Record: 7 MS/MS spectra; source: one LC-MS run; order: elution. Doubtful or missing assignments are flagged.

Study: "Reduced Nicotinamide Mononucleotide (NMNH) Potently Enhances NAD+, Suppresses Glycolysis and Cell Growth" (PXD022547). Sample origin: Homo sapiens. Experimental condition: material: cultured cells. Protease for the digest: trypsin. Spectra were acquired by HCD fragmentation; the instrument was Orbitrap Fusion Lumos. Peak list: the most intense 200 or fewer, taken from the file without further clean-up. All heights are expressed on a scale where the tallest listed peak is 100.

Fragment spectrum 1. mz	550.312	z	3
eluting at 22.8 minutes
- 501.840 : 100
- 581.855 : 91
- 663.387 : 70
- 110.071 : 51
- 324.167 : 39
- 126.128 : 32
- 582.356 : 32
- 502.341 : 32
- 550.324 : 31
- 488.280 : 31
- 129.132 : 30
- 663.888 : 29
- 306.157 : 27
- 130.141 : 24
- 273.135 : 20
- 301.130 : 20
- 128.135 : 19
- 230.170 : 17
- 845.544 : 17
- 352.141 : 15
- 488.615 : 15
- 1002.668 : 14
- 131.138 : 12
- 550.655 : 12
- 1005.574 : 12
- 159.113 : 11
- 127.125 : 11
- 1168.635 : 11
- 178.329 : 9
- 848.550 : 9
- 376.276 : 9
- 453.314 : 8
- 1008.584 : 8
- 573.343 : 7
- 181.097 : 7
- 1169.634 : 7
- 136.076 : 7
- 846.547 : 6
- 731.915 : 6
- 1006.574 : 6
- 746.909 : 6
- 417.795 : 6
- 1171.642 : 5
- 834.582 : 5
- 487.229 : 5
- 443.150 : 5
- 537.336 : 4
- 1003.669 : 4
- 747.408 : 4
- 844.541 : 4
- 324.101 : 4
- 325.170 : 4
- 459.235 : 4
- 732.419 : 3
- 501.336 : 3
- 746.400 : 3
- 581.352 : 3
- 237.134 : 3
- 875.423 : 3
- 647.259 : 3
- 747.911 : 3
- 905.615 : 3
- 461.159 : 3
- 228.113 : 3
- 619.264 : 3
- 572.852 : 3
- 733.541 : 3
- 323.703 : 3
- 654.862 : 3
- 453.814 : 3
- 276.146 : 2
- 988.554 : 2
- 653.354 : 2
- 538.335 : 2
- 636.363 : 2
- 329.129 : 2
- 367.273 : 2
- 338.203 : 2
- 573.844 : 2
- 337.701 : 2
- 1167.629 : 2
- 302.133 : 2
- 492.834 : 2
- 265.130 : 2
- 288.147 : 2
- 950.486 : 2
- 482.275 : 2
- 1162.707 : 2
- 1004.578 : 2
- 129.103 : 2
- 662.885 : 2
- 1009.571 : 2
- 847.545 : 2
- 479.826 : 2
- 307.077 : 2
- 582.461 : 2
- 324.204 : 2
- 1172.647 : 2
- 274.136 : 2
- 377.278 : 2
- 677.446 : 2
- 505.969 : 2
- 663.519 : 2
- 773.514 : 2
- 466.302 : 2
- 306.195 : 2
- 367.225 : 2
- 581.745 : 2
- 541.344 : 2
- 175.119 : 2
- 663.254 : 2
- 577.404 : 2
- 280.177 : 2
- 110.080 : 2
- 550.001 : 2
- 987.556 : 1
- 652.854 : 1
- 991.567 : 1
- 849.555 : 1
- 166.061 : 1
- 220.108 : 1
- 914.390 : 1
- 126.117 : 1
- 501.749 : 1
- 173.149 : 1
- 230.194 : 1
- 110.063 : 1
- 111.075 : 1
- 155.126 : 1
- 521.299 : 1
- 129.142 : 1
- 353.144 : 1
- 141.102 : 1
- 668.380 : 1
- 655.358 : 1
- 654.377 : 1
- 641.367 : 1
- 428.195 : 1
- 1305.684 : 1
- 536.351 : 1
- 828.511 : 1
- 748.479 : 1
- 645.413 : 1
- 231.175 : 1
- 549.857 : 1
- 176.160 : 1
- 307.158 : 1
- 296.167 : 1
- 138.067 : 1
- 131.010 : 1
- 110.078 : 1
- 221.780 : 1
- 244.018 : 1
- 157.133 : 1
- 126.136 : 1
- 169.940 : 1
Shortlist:
- SVHYC[+57.0215]PATK[+229.1629]K[+229.1629]: 99%
Backbone bonds with an ion: 9 of 9
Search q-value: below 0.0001
Measured neutral mass: 1647.914 Da
Stretches of unproven order: none
Ion assignments: y1 = 376.276; y2 = 733.541; y2++ = 367.273; y3 = 834.582; y3++ = 417.795; y4 = 905.615; y4++ = 453.314; y5 = 1002.668; y5++ = 501.840; y6 = 1162.707; y6++ = 581.855; y7++ = 663.387; y8++ = 731.915; y8+++ = 488.280; y9+++ = 521.299; b3 = 324.167; b4 = 487.229; b5 = 647.259; y5-H2O++ = 492.834; y6-H2O++ = 572.852; y6-NH3++ = 573.343; y7-H2O++ = 654.377; b3-H2O = 306.157; a2 = 159.113; a4 = 459.235; a5 = 619.264; int VH = 237.134; int HY-CO = 273.135; int HY = 301.130; int YC[+57.0215] = 324.101; int C[+57.0215]PA = 329.129; int HYC[+57.0215] = 461.159; H immonium = 110.071; Y immonium = 136.076; cleaved tag = 230.170; reporter ion = 126.117; reporter ion = 126.128; reporter ion = 126.136; reporter ion = 127.125; reporter ion = 128.135; reporter ion = 129.132; reporter ion = 129.142; reporter ion = 130.141; reporter ion = 131.138; H immonium M+1 = 111.075; cleaved tag M+1 = 231.175; int HY-CO M+1 = 274.136; int HY M+1 = 302.133; b3-H2O M+1 = 307.158; b3 M+1 = 325.170; y1 M+1 = 377.278; y4++ M+1 = 453.814; y8+++ M+1 = 488.615; y5++ M+1 = 502.341; y6-NH3++ M+1 = 573.844; y6++ M+1 = 582.356; y7++ M+1 = 663.888; y8++ M+1 = 732.419; y5 M+1 = 1003.669

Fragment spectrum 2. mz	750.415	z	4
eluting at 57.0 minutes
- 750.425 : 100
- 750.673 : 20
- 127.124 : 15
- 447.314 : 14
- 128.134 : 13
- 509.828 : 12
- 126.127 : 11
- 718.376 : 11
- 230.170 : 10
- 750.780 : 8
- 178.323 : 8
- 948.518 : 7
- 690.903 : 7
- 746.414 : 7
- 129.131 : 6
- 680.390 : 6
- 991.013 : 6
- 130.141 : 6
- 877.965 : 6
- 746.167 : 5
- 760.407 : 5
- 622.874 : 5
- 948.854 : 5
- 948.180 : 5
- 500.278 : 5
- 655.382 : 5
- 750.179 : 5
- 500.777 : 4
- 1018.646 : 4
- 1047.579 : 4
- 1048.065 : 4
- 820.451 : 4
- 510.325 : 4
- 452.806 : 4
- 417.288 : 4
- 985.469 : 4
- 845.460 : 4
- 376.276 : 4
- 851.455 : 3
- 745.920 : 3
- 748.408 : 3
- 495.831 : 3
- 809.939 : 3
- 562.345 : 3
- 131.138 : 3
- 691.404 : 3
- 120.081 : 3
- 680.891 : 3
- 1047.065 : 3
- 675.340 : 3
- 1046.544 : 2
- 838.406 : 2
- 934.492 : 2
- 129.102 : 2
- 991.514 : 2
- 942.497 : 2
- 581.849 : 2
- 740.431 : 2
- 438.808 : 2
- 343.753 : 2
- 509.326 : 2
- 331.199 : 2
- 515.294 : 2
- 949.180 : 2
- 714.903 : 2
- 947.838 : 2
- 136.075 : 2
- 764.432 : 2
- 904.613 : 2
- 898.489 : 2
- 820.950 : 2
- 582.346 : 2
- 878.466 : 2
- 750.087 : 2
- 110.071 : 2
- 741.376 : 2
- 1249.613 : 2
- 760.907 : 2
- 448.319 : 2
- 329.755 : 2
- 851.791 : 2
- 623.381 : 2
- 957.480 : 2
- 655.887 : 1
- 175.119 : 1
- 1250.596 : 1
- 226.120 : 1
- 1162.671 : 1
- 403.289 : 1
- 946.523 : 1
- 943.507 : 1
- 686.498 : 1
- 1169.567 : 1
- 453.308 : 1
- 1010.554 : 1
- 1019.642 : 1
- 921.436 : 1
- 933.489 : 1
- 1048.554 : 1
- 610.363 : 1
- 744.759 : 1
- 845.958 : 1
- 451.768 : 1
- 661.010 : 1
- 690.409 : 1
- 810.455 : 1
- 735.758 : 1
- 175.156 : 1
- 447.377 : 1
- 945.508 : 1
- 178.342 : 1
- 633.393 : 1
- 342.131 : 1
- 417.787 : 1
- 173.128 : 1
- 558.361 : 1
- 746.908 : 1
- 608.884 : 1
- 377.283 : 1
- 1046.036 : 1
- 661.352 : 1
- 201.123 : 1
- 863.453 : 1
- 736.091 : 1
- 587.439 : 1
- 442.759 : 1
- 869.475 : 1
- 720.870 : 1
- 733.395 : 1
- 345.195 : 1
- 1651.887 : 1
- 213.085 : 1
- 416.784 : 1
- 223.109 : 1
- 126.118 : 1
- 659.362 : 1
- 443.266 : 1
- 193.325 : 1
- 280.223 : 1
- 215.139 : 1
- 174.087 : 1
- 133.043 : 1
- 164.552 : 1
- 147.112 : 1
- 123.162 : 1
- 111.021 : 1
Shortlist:
- [+229.1629]-K[+229.1629]VFANPEDC[+57.0215]VAFGK[+229.1629]GEN[+0.9840]AK[+229.1629]: 99%
Backbone bonds with an ion: 15 of 18
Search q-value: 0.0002
Measured neutral mass: 2997.631 Da
Stretches of unproven order: K1-V2, G13-K14, G15-E16
Ion assignments: y1 = 376.276; y2 = 447.314; y3 = 562.345; y5 = 748.408; y7++ = 581.849; y8++ = 655.382; y9++ = 690.903; y10++ = 740.431; y11++ = 820.451; y12++ = 877.965; y14++ = 991.013; y14+++ = 661.010; b2 = 686.498; b2++ = 343.753; b3++ = 417.288; b4 = 904.613; b4++ = 452.806; b5 = 1018.646; b5++ = 509.828; b6++ = 558.361; b7++ = 622.874; b8++ = 680.390; b9++ = 760.407; b10++ = 809.939; b11++ = 845.460; b17+++ = 851.455; y13-H2O++ = 933.489; prec-H2O++++ = 745.920; prec-NH3++++ = 746.167; prec++++ = 750.425; int PED = 342.131; int AFGK[+229.1629] = 633.393; int K[+229.1629]GEN[+0.9840] = 659.362; F immonium = 120.081; C(cam) immonium = 133.043; cleaved tag = 230.170; reporter ion = 126.118; reporter ion = 126.127; reporter ion = 127.124; reporter ion = 128.134; reporter ion = 129.131; reporter ion = 130.141; reporter ion = 131.138; y1 M+1 = 377.283; b3++ M+1 = 417.787; y2 M+1 = 448.319; b4++ M+1 = 453.308; b5++ M+1 = 510.325; y7++ M+1 = 582.346; b7++ M+1 = 623.381; y8++ M+1 = 655.887; b8++ M+1 = 680.891; y9++ M+1 = 691.404; prec-NH3++++ M+1 = 746.414; prec++++ M+1 = 750.673; b9++ M+1 = 760.907; y11++ M+1 = 820.950; b11++ M+1 = 845.958; b17+++ M+1 = 851.791; y12++ M+1 = 878.466; y14++ M+1 = 991.514; b5 M+1 = 1019.642

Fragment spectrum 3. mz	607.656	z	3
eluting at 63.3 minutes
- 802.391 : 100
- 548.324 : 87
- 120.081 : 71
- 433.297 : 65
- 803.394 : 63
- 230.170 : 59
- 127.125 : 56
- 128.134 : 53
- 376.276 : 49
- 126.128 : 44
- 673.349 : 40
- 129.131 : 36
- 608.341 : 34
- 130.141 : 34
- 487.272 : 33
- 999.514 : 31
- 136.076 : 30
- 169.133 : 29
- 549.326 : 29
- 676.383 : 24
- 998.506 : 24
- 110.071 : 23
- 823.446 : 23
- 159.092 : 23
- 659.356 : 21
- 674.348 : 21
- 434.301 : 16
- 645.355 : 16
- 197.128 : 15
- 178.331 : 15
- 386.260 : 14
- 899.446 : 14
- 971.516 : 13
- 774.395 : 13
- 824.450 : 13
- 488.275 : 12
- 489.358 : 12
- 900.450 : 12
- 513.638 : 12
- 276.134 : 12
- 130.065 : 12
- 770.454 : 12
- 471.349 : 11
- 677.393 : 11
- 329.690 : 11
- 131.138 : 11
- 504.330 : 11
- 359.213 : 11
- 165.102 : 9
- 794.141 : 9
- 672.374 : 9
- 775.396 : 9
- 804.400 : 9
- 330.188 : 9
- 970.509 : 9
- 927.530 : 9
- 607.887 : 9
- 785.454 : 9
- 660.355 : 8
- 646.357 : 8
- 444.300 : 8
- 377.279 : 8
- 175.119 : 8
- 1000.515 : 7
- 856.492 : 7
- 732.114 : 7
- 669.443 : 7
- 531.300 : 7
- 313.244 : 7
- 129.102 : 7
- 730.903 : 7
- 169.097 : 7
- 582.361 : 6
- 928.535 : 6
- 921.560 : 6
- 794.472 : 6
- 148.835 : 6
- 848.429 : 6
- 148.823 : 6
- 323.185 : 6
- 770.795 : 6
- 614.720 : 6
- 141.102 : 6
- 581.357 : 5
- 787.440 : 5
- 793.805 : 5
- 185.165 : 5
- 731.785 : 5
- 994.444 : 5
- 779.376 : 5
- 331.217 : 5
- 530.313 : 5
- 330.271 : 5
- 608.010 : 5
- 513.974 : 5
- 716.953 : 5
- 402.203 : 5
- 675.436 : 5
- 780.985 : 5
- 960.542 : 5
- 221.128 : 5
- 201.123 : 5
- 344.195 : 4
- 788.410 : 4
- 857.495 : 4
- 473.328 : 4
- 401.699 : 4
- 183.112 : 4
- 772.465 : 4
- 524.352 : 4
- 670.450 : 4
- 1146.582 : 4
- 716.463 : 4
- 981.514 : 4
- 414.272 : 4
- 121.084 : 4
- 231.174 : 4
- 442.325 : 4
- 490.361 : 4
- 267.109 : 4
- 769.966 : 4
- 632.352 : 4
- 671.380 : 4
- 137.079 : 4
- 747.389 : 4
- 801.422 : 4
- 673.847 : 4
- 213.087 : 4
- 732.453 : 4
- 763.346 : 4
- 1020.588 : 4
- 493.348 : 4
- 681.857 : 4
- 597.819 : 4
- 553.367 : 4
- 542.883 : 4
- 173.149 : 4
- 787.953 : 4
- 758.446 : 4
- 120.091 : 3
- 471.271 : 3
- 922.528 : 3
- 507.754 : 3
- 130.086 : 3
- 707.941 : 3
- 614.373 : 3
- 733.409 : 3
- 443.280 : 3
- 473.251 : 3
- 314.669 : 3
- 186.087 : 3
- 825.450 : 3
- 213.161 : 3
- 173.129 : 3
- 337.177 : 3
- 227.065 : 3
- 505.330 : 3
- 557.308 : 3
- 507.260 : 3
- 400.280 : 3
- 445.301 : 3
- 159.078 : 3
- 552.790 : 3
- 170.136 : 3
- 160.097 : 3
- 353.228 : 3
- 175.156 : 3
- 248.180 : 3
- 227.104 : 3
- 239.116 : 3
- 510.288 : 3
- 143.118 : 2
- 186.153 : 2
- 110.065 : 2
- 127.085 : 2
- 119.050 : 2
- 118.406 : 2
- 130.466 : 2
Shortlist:
- [+229.1629]-EQWEPVFQN[+0.9840]GK[+229.1629]: 99%
Backbone bonds with an ion: 10 of 10
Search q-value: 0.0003
Measured neutral mass: 1819.946 Da
Stretches of unproven order: none
Ion assignments: y1 = 376.276; y2 = 433.297; y3 = 548.324; y4 = 676.383; y5 = 823.446; y6 = 922.528; y7++ = 510.288; b1 = 359.213; b2 = 487.272; b3 = 673.349; b4 = 802.391; b5 = 899.446; b6 = 998.506; y3-H2O = 530.313; y3-NH3 = 531.300; y4-NH3 = 659.356; a1 = 331.217; a3 = 645.355; a4 = 774.395; int PV-CO = 169.133; int PV = 197.128; int EP = 227.104; int FQ = 276.134; int PVF = 344.195; F immonium = 120.081; W immonium = 159.092; cleaved tag = 230.170; reporter ion = 126.128; reporter ion = 127.125; reporter ion = 128.134; reporter ion = 129.131; reporter ion = 130.141; reporter ion = 131.138; F immonium M+1 = 121.084; int PV-CO M+1 = 170.136; cleaved tag M+1 = 231.174; y1 M+1 = 377.279; y2 M+1 = 434.301; b2 M+1 = 488.275; y3 M+1 = 549.326; a3 M+1 = 646.357; y4-NH3 M+1 = 660.355; b3 M+1 = 674.348; a4 M+1 = 775.396; b4 M+1 = 803.394; b4 M+2 = 804.400; y5 M+1 = 824.450; y5 M+2 = 825.450; b5 M+1 = 900.450

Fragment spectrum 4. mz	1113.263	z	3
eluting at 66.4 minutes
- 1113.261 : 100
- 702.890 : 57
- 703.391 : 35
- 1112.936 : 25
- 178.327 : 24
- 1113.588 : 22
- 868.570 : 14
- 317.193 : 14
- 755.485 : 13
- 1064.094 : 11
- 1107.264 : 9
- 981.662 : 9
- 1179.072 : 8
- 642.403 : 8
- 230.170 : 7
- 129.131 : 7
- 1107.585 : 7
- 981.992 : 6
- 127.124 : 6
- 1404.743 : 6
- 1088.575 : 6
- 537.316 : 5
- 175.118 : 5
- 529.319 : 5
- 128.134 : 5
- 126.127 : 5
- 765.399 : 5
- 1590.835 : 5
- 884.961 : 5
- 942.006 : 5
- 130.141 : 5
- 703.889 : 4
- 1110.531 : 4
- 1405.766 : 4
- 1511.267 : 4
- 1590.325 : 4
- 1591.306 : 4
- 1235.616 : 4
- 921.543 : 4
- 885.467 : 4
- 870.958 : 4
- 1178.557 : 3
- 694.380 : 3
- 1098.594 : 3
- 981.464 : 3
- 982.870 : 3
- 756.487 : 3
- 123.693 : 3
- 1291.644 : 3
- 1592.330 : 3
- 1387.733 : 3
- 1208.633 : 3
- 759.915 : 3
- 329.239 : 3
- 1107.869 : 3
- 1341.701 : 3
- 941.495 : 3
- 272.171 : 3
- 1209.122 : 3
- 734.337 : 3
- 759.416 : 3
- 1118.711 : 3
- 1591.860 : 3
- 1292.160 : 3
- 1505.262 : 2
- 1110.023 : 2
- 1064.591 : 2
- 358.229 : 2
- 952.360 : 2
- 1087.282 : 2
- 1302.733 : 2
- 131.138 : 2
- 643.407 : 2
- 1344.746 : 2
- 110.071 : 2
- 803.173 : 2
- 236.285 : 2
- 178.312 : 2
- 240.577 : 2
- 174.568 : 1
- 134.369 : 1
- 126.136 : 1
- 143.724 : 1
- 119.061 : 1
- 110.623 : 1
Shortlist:
- [+229.1629]-VAELLLLHGAEPNC[+57.0215]ADPATLTRPVHDAAR selected as M+1: 90%
Backbone bonds with an ion: 12 of 28
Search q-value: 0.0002
Measured neutral mass: 3336.767 Da (M+1 peak)
Stretches of unproven order: A2-E3, G9-D16, P17-T21, P23-D26
Ion assignments: y1 = 175.118; y3 = 317.193; y7 = 765.399; y13++ = 702.890; y21++ = 1110.023; y22++ = 1178.557; y24++ = 1291.644; b1 = 329.239; b3 = 529.319; b4 = 642.403; b5 = 755.485; b6 = 868.570; b7 = 981.662; b8 = 1118.711; b21++ = 1208.633; y13-NH3 = 1387.733; y13-NH3++ = 694.380; prec-NH3+++ = 1107.264; H immonium = 110.071; cleaved tag = 230.170; reporter ion = 126.127; reporter ion = 126.136; reporter ion = 127.124; reporter ion = 128.134; reporter ion = 129.131; reporter ion = 130.141; reporter ion = 131.138; b4 M+1 = 643.407; y13++ M+1 = 703.391; y13++ M+2 = 703.889; b5 M+1 = 756.487; y21++ M+1 = 1110.531

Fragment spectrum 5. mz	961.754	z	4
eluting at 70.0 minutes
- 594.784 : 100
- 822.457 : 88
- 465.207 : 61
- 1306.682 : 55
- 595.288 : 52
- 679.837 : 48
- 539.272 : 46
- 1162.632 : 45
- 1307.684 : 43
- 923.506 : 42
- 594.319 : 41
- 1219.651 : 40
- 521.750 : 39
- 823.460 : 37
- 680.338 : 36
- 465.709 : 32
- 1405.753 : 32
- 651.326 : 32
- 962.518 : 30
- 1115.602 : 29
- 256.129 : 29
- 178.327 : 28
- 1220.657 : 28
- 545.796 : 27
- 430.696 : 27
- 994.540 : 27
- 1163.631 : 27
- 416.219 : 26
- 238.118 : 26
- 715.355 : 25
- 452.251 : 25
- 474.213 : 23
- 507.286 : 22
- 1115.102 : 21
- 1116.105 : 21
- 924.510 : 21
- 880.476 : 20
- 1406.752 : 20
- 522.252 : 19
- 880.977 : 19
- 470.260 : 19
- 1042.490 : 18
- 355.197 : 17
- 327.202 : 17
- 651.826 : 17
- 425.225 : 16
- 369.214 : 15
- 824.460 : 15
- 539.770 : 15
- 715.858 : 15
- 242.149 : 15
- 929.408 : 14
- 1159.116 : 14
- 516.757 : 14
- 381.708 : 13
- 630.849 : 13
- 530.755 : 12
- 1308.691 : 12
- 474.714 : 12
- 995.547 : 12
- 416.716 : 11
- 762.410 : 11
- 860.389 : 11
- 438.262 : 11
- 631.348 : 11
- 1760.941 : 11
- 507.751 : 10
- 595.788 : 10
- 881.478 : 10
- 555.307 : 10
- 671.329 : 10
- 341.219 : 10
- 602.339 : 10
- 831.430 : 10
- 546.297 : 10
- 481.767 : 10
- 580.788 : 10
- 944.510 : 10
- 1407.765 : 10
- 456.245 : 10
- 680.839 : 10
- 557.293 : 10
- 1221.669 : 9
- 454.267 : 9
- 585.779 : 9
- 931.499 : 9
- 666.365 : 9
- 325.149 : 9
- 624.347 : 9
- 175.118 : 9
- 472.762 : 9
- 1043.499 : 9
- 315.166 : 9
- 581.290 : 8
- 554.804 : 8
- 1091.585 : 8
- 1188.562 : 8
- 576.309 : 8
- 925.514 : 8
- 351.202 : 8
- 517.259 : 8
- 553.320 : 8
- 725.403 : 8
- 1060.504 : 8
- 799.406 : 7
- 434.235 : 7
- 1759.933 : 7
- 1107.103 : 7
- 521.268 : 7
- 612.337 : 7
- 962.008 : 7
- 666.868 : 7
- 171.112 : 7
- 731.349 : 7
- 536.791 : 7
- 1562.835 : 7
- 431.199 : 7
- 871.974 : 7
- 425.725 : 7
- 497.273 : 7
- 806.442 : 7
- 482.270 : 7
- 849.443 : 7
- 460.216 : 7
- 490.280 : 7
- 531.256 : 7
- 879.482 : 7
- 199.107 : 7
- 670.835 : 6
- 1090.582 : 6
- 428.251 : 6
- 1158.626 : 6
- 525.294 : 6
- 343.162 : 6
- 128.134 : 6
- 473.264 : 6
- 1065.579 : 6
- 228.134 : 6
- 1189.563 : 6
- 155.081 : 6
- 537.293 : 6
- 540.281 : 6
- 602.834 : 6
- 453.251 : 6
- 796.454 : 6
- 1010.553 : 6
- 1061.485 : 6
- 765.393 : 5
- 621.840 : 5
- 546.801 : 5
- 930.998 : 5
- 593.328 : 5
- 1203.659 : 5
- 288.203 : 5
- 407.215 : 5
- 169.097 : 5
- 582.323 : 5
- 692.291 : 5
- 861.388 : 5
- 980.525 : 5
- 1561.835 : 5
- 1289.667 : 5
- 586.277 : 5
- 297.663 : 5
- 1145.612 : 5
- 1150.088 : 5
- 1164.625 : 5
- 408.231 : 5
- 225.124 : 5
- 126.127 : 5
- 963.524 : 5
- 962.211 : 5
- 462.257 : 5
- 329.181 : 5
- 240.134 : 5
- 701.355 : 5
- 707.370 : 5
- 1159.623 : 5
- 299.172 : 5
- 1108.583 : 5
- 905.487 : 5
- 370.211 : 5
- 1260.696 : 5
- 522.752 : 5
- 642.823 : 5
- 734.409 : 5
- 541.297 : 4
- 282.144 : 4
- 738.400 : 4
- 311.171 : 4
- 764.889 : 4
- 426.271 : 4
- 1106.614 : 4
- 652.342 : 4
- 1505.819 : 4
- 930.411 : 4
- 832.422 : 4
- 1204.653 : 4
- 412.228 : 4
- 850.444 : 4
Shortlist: no reliable match
Measured neutral mass: 3842.987 Da

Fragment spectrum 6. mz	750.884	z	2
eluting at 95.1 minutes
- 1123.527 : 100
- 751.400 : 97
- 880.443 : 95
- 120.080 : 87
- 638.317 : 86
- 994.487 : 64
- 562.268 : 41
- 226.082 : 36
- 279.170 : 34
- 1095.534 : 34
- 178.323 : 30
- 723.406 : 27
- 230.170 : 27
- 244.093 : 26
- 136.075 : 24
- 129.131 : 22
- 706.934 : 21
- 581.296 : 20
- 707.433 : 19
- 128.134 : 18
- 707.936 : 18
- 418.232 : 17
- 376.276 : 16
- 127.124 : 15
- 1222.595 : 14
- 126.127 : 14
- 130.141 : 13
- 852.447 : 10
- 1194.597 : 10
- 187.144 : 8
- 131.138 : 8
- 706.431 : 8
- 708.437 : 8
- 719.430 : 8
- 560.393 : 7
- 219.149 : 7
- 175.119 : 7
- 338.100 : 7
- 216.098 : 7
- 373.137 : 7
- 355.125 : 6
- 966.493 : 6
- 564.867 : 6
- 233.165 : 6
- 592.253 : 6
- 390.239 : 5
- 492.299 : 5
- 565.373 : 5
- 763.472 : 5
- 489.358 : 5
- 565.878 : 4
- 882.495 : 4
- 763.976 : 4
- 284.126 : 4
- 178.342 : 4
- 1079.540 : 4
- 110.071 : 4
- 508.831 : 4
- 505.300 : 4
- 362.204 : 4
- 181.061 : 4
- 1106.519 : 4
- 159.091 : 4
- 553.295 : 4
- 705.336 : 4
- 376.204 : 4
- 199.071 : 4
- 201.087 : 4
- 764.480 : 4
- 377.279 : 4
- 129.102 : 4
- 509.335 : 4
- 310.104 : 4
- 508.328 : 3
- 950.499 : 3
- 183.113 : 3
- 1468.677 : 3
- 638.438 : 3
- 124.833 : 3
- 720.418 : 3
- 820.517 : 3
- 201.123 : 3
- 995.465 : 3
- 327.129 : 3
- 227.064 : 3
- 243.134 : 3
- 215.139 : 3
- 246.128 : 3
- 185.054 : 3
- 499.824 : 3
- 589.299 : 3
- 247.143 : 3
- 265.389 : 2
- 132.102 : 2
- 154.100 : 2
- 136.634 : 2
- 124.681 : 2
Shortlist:
- [+229.1629]-GMYGIENEVFL: 99%
Backbone bonds with an ion: 8 of 10
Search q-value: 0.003
Measured neutral mass: 1499.753 Da
Stretches of unproven order: G1-M2, I5-E6
Ion assignments: y1 = 132.102; y2 = 279.170; b2 = 418.232; b3 = 581.296; b4 = 638.317; b6 = 880.443; b7 = 994.487; b8 = 1123.527; b9 = 1222.595; a2 = 390.239; a3 = 553.295; a6 = 852.447; a7 = 966.493; a8 = 1095.534; a9 = 1194.597; int IE-CO = 215.139; int EN-CO = 216.098; int VF-CO = 219.149; int EN-H2O = 226.082; int IE = 243.134; int EN = 244.093; int VF = 247.143; int ENE-H2O = 355.125; int ENE = 373.137; F immonium = 120.080; Y immonium = 136.075; cleaved tag = 230.170; reporter ion = 126.127; reporter ion = 127.124; reporter ion = 128.134; reporter ion = 129.131; reporter ion = 130.141; reporter ion = 131.138

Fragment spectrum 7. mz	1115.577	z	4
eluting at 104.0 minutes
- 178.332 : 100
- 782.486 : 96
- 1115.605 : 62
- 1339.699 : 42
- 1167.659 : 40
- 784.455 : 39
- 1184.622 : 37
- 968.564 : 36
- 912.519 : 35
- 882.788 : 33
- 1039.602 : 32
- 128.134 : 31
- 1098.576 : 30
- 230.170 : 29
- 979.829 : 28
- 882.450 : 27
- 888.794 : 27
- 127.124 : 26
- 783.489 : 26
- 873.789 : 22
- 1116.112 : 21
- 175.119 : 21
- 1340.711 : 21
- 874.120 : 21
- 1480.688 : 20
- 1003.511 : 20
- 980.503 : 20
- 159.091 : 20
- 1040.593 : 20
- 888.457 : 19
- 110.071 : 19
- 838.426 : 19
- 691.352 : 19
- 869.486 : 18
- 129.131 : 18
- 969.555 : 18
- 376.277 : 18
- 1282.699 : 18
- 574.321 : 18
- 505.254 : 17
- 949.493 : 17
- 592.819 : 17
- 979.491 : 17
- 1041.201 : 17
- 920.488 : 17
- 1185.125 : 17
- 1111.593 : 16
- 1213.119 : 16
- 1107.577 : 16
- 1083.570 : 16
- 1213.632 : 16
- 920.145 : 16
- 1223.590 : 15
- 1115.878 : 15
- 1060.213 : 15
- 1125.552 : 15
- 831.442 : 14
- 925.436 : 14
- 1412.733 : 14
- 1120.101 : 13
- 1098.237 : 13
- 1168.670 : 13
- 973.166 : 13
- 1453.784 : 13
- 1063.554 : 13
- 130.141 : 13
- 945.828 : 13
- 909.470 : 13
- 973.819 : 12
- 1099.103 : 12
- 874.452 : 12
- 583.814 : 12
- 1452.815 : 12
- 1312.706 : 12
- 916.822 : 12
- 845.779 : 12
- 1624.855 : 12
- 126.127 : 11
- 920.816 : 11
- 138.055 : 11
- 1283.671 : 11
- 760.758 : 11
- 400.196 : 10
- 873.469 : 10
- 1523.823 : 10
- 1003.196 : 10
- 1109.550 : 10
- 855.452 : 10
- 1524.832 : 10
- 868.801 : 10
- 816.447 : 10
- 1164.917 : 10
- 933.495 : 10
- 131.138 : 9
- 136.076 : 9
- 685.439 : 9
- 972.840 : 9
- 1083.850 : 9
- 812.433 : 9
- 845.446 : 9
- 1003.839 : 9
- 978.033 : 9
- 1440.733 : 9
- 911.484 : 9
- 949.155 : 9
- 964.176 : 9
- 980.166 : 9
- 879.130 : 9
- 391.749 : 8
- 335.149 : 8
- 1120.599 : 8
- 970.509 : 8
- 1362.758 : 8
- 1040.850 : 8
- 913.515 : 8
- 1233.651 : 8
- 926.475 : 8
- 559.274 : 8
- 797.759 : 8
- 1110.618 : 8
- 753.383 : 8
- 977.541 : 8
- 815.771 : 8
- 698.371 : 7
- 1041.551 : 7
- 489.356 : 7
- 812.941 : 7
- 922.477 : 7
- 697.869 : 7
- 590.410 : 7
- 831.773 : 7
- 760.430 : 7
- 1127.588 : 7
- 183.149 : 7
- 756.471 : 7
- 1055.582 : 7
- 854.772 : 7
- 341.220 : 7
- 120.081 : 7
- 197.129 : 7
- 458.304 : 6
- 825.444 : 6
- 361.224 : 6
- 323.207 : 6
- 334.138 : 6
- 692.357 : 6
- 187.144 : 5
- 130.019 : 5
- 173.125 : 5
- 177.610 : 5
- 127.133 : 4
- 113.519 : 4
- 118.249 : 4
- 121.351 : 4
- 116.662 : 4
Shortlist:
- GDARPAEIDSLWEISK[+229.1629]QIEGHTIC[+57.0215]ALGDGAAWPVQGLIR: 99%
Backbone bonds with an ion: 22 of 38
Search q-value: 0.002
Measured neutral mass: 4458.279 Da
Stretches of unproven order: G1-R4, P5-D9, S10-L11, W12-I14, S15-Q17, I23-C24, V34-Q35, G36-I38
Ion assignments: y1 = 175.119; y4 = 458.304; y6 = 685.439; y7 = 782.486; y7++ = 391.749; y8 = 968.564; y9 = 1039.602; y10 = 1110.618; y11 = 1167.659; y12 = 1282.699; y13 = 1339.699; y14 = 1452.815; y15 = 1523.823; y18++ = 949.493; y25++ = 1453.784; b4 = 400.196; b9 = 925.436; b11 = 1125.552; b17++ = 1063.554; b18++ = 1120.101; b19++ = 1184.622; b20++ = 1213.119; b21+++ = 854.772; b22+++ = 888.457; b24+++ = 979.491; b25+++ = 1003.196; b26+++ = 1040.850; b28+++ = 1098.237; b18-NH3++ = 1111.593; H immonium = 110.071; W immonium = 159.091; cleaved tag = 230.170; reporter ion = 126.127; reporter ion = 127.124; reporter ion = 127.133; reporter ion = 128.134; reporter ion = 129.131; reporter ion = 130.141; reporter ion = 131.138; y7 M+1 = 783.489; b22+++ M+1 = 888.794; b24+++ M+1 = 979.829; b24+++ M+2 = 980.166; b24+++ M+3 = 980.503; b28+++ M+1 = 1098.576; b18++ M+1 = 1120.599; y11 M+1 = 1168.670; b19++ M+1 = 1185.125; y13 M+1 = 1340.711; y15 M+1 = 1524.832